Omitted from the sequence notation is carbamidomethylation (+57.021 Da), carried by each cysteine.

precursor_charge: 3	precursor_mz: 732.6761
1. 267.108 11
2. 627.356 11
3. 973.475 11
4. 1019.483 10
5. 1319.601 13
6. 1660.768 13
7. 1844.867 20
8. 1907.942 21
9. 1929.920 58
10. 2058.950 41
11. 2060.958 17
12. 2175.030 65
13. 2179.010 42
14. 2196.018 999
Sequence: HESENLYSIACDKPQQVR + a sodium ion in place of a proton (+21.982 Da) (site open)
Match confidence: 40%
Labelled peaks:
ion	m/z
b2	267.11
y5	627.36
y16	1929.92
y17	2058.95
parent	2196.02

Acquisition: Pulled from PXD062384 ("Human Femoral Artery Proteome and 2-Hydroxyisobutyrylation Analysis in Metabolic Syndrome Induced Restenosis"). Sample origin: Homo sapiens. The proteins underwent trypsin digestion. Note that the instrument was timsTOF Pro. These are deconvoluted peaks, so an ion of higher charge, the precursor included, can appear at its 1+ m/z.